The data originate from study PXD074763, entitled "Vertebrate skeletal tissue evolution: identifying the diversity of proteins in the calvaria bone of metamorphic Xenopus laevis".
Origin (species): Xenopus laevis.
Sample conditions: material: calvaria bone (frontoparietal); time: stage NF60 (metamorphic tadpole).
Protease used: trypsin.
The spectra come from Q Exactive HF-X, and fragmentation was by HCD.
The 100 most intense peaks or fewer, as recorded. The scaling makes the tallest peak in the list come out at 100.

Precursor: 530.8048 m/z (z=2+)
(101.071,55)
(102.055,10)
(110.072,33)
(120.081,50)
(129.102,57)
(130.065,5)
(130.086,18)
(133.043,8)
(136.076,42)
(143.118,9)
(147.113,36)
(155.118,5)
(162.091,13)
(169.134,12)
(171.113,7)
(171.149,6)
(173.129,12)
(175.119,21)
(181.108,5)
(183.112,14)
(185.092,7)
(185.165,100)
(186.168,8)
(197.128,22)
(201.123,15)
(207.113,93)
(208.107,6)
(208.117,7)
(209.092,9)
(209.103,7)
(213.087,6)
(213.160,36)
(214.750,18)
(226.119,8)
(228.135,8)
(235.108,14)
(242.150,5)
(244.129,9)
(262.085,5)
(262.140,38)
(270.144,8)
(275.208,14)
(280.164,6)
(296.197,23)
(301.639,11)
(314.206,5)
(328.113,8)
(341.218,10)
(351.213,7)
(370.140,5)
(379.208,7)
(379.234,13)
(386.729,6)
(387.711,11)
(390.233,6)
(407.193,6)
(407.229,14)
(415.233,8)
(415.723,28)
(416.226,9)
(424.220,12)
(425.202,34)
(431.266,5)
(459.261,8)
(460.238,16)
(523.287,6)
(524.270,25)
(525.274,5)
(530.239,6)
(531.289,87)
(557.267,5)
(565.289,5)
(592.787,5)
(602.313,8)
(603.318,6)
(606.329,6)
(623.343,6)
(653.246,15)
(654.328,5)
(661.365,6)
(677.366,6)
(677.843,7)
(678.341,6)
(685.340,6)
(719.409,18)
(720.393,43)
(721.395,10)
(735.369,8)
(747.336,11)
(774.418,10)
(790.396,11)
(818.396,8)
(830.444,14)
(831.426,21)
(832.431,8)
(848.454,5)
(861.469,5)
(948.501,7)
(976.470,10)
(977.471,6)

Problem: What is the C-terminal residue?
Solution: K = lysine.

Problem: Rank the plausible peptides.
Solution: LVQPVVYN[Deamidated]K (very strong, 99%)

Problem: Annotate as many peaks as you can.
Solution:
- 185.165: a_2
- 129.102: y_1-18
- 101.071: imm(Q)
- 720.393: y_6
- 136.076: imm(Y)
- 262.140: y_2
- 213.160: b_2
- 147.113: y_1
- 425.202: y_3
- 524.270: y_4
- 296.197: PVV internal
- 831.426: y_7-17
- 130.086: y_1-17
- 721.395: y_6+i
- 341.218: b_3
- 244.129: y_2-18
- 186.168: a_2+i
- 459.261: PVVY internal
- 832.431: y_7-17+i
- 623.343: y_5
- 407.193: y_3-18
- 848.454: y_7
- 525.274: y_4+i

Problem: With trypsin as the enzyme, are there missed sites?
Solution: No, none.

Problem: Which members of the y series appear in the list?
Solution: y1, y2, y3, y4, y5, y6 and y7.

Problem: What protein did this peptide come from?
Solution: Vitamin K-dependent protein C (proc.L, A0A8J0VAB2), residues 294 to 302 (other genes whose proteins hold it: 3).

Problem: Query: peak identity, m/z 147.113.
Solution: The m/z 147.113 peak is y_1, meaning the last residue (K), charge 1+.